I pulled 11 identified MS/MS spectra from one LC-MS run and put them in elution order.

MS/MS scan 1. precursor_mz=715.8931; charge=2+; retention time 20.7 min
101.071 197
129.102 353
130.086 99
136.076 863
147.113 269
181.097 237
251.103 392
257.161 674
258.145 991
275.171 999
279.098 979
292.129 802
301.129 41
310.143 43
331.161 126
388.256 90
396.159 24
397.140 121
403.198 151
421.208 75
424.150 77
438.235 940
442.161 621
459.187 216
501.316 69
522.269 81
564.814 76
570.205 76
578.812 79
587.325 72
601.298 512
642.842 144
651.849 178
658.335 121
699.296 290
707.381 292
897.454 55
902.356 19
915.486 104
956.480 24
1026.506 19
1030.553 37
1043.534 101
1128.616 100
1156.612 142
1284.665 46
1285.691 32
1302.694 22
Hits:
- MLREQKEQLQK: 0.99
Chemical formula: C60H107N19O19S | Theoretical neutral mass: 1429.7711 Da | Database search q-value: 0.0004 | Source protein: YLP motif-containing protein 1 (Ylpm1, D3YWX2) | Organism: Mus musculus
Fragment annotation: Q immonium (101.07), y1-H2O (129.10), y1-NH3 (130.09), y1 (147.11), y2-H2O (257.16), y2-NH3 (258.15), y2 (275.17), y3 (388.26), b8++ (522.27), b9++ (578.81), b10++ (642.84), b5 (658.34), precursor-NH3++ (707.38), b7-H2O (897.45), b8-NH3 (1026.51), y8 (1030.55), b8 (1043.53), a9 (1128.62), b9 (1156.61), b10 (1284.67)

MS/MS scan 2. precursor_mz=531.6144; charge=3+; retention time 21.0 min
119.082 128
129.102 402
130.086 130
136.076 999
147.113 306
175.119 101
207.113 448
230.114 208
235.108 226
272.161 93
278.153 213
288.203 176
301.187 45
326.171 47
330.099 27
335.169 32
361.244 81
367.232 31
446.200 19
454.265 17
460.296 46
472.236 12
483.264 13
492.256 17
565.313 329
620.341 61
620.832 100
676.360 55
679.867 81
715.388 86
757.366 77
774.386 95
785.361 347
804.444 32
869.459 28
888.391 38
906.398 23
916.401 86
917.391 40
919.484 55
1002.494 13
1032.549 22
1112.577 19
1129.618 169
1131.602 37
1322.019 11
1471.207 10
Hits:
- YATQPLDKTDAKNK: 0.99
Chemical formula: C69H113N19O24 | Theoretical neutral mass: 1591.8206 Da | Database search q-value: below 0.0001 | Source protein: Transcription factor 20 (Tcf20, Q9EPQ8) | Organism: Mus musculus
Fragment annotation: y1-H2O (129.10), y1-NH3 (130.09), Y immonium (136.08), y1 (147.11), a2 (207.11), internal TQ (230.11), b2 (235.11), internal PLD (326.17), b4-H2O (446.20), internal PLDK (454.27), y10++ (565.31), y11-H2O++ (620.34), y11-NH3++ (620.83), y6 (676.36), y12++ (679.87), y13++ (715.39), y8 (919.48), y10 (1129.62)

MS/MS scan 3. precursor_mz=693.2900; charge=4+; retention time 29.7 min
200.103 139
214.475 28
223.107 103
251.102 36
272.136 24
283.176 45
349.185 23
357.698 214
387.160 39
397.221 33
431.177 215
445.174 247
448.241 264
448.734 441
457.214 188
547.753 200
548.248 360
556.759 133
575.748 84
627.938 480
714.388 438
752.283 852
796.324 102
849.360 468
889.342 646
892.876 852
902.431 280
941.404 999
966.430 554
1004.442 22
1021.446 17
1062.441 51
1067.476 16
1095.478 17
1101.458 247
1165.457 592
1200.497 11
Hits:
- DRDYSDHPSGGSYRDSYESYGNSR: 0.90
Chemical formula: C114H160N36O46 | Theoretical neutral mass: 2769.1287 Da | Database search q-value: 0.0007
Fragment annotation: internal YS-CO (223.11), internal YS (251.10), b2 (272.14), b3 (387.16), b7++ (445.17), y17+++ (627.94), b6 (752.28), y15++ (849.36), b7 (889.34), y16++ (892.88), y17++ (941.40), y9 (1062.44)

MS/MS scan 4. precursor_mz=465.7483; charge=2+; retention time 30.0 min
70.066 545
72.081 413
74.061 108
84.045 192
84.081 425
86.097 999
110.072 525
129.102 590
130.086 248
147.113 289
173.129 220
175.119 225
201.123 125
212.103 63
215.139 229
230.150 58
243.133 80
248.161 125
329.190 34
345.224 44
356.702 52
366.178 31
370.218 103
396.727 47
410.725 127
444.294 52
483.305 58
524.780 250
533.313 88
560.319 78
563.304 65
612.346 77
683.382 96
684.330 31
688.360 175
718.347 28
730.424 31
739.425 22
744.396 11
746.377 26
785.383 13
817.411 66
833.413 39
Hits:
- LEDEVVAR: 0.98
Chemical formula: C39H67N11O15 | Theoretical neutral mass: 929.4818 Da | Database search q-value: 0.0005 | Source protein: Chromodomain-helicase-DNA-binding protein 8 (Chd8, Q09XV5) | Organism: Mus musculus
Fragment annotation: V immonium (72.08), E-H2O immonium (84.05), L/I immonium (86.10), y1 (175.12), a2 (215.14), b2 (243.13), y3 (345.22), y4 (444.29), y6 (688.36), y7 (817.41)

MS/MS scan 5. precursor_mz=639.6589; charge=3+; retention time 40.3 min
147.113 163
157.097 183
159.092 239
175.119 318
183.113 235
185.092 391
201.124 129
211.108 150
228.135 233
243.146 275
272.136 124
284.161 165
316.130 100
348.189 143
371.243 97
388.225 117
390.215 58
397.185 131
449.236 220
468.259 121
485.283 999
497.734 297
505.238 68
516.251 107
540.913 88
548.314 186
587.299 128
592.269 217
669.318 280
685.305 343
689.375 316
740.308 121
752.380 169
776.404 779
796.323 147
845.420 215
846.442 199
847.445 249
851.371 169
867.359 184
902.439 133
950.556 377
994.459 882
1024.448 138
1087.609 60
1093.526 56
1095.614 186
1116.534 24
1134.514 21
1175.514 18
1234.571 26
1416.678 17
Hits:
- LNWEDTAHPVTHQLQK: 0.90
Chemical formula: C85H129N25O26 | Theoretical neutral mass: 1915.9541 Da | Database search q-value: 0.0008 | Source protein: DBF4-type zinc finger-containing protein 2 homolog (Zdbf2, Q5SS00) | Organism: Mus musculus
Fragment annotation: y1 (147.11), W immonium (159.09), b2-NH3 (211.11), b2 (228.14), b3-NH3 (397.19), y13++ (752.38), y14++ (845.42), y15++ (902.44), y8 (950.56), y9 (1087.61)

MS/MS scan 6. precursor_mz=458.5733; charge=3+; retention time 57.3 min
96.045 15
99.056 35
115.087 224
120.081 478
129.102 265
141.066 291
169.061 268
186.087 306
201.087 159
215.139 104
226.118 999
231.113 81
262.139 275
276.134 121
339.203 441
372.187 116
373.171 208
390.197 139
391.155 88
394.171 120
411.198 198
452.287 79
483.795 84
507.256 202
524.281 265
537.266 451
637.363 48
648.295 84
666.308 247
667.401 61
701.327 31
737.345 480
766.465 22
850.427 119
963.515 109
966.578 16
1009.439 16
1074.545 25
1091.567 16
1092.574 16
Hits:
- ANPQLLAEFQDK: 0.99
Chemical formula: C61H96N16O20 | Theoretical neutral mass: 1372.6987 Da | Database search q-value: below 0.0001 | Source protein: Sal-like protein 4 (Sall4, Q8BX22) | Organism: Mus musculus
Fragment annotation: F immonium (120.08), y1-H2O (129.10), b2-NH3 (169.06), b2 (186.09), internal AE (201.09), internal PQ (226.12), y2 (262.14), internal FQ (276.13), internal PQL (339.20), y3-H2O (372.19), y3-NH3 (373.17), y3 (390.20), b4-NH3 (394.17), b4 (411.20), internal PQLL (452.29), b5-NH3 (507.26), b5 (524.28), y4 (537.27), b6 (637.36), y5-H2O (648.30), y5 (666.31), y6 (737.35), y7 (850.43), y8 (963.52), y9-NH3 (1074.55), y9 (1091.57), y9 iso1 (1092.57)

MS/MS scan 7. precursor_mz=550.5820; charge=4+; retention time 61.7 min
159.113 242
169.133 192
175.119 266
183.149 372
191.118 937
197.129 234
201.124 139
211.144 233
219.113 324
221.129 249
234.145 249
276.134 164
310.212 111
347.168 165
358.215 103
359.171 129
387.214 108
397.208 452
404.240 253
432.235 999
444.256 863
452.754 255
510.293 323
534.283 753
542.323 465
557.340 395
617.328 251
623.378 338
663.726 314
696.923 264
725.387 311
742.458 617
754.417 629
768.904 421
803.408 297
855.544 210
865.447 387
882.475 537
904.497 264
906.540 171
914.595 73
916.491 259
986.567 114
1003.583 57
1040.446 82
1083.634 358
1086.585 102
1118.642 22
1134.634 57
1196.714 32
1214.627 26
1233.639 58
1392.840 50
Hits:
- LPPSLGNKPVLPMIGKLPATR: 0.99
Chemical formula: C101H175N27O25S | Theoretical neutral mass: 2198.2973 Da | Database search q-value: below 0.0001 | Source protein: G patch domain-containing protein 8 (Gpatch8, A2A6A1) | Organism: Mus musculus
Fragment annotation: y1 (175.12), a2 (183.15), b2 (211.14), internal PVL (310.21), b8++ (404.24), y4 (444.26), y10++ (542.32), y5 (557.34), y19+++ (663.73), y13++ (696.92), y7 (742.46), y8 (855.54), y10 (1083.63), y11 (1196.71), y13 (1392.84)
Looks chimeric with: AFQMLLYSK (2+, m/z 550.79): b2 (219.11), y2 (234.15), y3 (397.21), y4 (510.29), y5 (623.38), y6 (754.42), y7 (882.48)

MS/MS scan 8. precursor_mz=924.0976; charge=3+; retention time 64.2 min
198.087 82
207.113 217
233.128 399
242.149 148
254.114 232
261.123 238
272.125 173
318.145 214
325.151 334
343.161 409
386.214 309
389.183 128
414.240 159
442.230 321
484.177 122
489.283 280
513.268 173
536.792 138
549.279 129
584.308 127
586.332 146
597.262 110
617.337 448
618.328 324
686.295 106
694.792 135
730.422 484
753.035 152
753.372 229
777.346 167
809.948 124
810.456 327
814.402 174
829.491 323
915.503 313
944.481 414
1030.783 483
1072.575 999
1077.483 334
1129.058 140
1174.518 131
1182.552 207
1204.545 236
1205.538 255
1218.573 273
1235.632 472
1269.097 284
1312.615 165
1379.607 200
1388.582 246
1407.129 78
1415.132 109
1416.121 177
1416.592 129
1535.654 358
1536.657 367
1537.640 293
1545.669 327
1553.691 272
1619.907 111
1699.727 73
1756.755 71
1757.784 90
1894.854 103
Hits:
- FSTASDMRFEDTFYGADVIQGERK: 0.90
Chemical formula: C121H180N32O41S | Theoretical neutral mass: 2769.2704 Da | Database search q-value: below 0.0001 | Source protein: Lysine-specific demethylase 4C (Kdm4c, Q8VCD7) | Organism: Mus musculus
Fragment annotation: a2 (207.11), b3-H2O (318.15), internal GADV (343.16), b4-H2O (389.18), y4 (489.28), y10++ (536.79), y5 (617.34), y11++ (618.33), b12++ (694.79), y6 (730.42), y7 (829.49), y10 (1072.58), b19++ (1077.48), y20++ (1182.55), y11 (1235.63), b12 (1388.58), b13 (1535.65), b13 iso1 (1536.66)

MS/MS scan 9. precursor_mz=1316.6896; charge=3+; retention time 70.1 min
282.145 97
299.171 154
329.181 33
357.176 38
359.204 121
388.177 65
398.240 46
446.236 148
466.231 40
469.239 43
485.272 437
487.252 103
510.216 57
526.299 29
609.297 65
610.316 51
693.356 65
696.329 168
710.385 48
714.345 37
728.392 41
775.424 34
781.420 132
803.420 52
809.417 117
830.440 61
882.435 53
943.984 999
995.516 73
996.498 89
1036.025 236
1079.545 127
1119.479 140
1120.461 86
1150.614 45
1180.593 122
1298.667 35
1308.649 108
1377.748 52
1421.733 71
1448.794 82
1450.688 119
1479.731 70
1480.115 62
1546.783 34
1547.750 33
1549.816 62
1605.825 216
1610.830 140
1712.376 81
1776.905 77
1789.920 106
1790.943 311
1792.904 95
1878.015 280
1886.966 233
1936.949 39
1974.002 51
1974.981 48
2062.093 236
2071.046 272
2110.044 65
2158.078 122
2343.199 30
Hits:
- QAVVQTTPPRDLAATQISPSPPSPSIQGQSVLSYSPSR: 0.99
Chemical formula: C171H279N49O58 | Theoretical neutral mass: 3947.0389 Da | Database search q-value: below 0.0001 | Source protein: Transmembrane protein 209 (Tmem209, Q8BRG8) | Organism: Mus musculus
Fragment annotation: b3-NH3 (282.15), b3 (299.17), internal VQT (329.18), y3 (359.20), b4 (398.24), y4 (446.24), internal PSPPS (466.23), b5 (526.30), y5 (609.30), b6-NH3 (610.32), y6 (696.33), b7-H2O (710.39), b7 (728.39), b15++ (775.42), y15++ (803.42), y7 (809.42), b16-H2O++ (830.44), y18++ (943.98), y9 (995.52), y20++ (1036.03), y21++ (1079.55), y11 (1180.59), y12 (1308.65), b13 (1377.75), y13 (1421.73), b14 (1448.79), b15 (1549.82), y15 (1605.83), y31++ (1610.83), y17 (1789.92), b18 (1878.02), y18 (1886.97), y19 (1974.00), b20 (2062.09), y20 (2071.05), y21 (2158.08)

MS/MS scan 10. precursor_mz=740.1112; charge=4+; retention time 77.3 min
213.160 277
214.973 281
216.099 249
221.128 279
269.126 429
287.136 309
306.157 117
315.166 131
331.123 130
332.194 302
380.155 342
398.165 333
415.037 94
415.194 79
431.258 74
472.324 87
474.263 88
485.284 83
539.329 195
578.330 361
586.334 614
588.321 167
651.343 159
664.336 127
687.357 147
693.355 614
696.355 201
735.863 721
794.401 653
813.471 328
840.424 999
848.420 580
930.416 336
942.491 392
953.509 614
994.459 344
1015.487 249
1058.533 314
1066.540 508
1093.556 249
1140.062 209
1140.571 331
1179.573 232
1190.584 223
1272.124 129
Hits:
- QGTQYTFSSIEREEYGKLFDFVNAK: 0.99
Chemical formula: C134H197N33O43 | Theoretical neutral mass: 2956.4243 Da | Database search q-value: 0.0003 | Source protein: FACT complex subunit SSRP1 (Ssrp1, Q08943) | Organism: Mus musculus
Fragment annotation: b3-H2O (269.13), b3 (287.14), y3-NH3 (315.17), y3 (332.19), b4-NH3 (398.17), b4 (415.19), y4 (431.26), y5 (578.33), y11++ (651.34), y6 (693.36), precursor-NH3++++ (735.86), y7 (840.42), y21+++ (848.42), b16-NH3++ (930.42), y8 (953.51), b17-NH3++ (994.46), y18++ (1066.54), y19++ (1140.06), y19++ iso1 (1140.57), y20++ (1190.58), y21++ (1272.12)

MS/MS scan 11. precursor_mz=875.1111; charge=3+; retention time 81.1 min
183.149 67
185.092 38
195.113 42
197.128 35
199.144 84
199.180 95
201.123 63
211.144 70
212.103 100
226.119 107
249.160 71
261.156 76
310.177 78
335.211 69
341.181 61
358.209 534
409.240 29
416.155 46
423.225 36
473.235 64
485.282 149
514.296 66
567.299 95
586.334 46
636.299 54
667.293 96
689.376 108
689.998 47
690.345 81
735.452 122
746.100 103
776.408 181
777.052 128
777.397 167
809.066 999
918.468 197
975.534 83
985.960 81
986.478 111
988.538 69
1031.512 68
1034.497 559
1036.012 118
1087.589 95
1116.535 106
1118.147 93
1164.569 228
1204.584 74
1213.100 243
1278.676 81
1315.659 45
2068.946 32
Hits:
- VVPPLDEDGRSLLSQMLHYDPNK: 0.90
Chemical formula: C115H183N31O37S | Theoretical neutral mass: 2622.3112 Da | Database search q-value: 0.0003 | Source protein: Cyclin-dependent kinase 2 (Cdk2, P97377) | Organism: Mus musculus
Fragment annotation: b2 (199.14), y2 (261.16), y3-NH3 (341.18), y3 (358.21), internal HYD (416.16), internal PPLD (423.23), y4 (473.24), y5 (636.30), internal PPLDED (667.29), y21+++ (809.07), y20++ (1164.57), y21-NH3++ (1204.58), y21++ (1213.10), b12 (1278.68)

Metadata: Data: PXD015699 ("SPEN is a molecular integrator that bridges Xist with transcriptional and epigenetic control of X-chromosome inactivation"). Material from Mus musculus was analysed. The sample: material: nuclear extract; extract: GFP-trap immunoprecipitate. Proteolysis: trypsin. Spectra were acquired by HCD fragmentation; the instrument was Q Exactive HF-X.